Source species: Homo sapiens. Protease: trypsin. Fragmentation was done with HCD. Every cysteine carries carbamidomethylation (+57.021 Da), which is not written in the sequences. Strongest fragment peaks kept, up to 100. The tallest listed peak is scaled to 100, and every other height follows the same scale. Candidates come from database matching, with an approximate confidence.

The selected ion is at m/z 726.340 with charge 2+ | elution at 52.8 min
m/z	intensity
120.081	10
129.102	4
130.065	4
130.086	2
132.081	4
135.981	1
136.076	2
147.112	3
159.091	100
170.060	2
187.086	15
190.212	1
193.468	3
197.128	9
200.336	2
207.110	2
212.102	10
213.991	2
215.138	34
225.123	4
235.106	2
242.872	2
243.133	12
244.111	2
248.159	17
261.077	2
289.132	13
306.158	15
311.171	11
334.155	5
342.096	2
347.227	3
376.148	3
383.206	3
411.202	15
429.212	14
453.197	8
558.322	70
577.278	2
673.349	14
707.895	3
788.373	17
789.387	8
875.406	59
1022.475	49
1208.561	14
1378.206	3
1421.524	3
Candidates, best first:
1. ELWFSDDPNVTK as its M+1 isotope, 90%
Mods: none
Chemical formula: C66H95N15O22
Monoisotopic mass: 1449.6776 Da
Bond coverage: 9 of 11
Protein: Apoptosis-inducing factor 1, mitochondrial (AIFM1, O95831)
Residues: 178-189
Protein's organism: Homo sapiens
Precursor neutral mass: 1450.665 Da (M+1 peak)
Stretches of unproven order: E1-L2, P8-N9
Ion assignments: 120.081 imm F, 129.102 y1-H2O+, 130.086 y1-NH3+, 147.112 y1+, 159.091 imm W, 207.110 internal FS-CO, 212.102 internal PN, 215.138 a2+, 225.123 b2-H2O+, 235.106 internal FS, 243.133 b2+, 248.159 y2+, 306.158 internal WF-CO, 311.171 internal PNV, 334.155 internal WF, 347.227 y3+, 411.202 b3-H2O+, 429.212 b3+, 558.322 y5+, 673.349 y6+, 788.373 y7+, 875.406 y8+, 1022.475 y9+, 1208.561 y10+